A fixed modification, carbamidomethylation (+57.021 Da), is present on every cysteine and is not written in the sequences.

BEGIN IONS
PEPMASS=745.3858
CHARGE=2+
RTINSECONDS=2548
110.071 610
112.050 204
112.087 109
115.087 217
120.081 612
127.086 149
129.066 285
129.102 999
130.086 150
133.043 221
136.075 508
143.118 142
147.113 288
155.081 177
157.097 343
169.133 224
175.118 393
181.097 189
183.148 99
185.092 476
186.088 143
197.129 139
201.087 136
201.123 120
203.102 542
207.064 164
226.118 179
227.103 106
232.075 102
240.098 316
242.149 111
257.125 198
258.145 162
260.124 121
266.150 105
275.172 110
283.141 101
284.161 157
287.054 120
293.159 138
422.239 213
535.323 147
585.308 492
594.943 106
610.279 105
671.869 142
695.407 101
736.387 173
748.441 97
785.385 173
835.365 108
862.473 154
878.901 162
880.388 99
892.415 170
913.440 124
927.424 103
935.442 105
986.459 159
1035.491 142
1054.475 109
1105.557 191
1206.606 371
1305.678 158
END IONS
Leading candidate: SPVTNENNVLFQK (confidence 0.99)
Calculated monoisotopic mass: 1488.7573 Da | Bond coverage: 9 of 12 | Precursor neutral mass: 1488.757 Da | Stretches of unproven order: S1-P2, N5-E6, N8-V9
Matched peaks: 120.081 imm F; 129.102 y1-H2O; 130.086 y1-NH3; 147.113 y1; 157.097 a2; 185.092 b2; 258.145 y2-NH3; 266.150 b3-H2O; 275.172 y2; 284.161 b3; 422.239 y3; 535.323 y4; 610.279 b6-H2O; 736.387 precursor-H2O++; 748.441 y6; 862.473 y7; 1105.557 y9; 1206.606 y10; 1305.678 y11

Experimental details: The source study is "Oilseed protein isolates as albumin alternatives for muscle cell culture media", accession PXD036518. Recorded for this sample: organism: Brassica napus; material: rapeseed protein isolate; extract: alkaline extraction, acid precipitation, soluble at pH 7.2, ultrafiltration 3 kDa. Peptides were generated by digestion with trypsin. Precursors were fragmented using HCD; instrument: Orbitrap Exploris 480.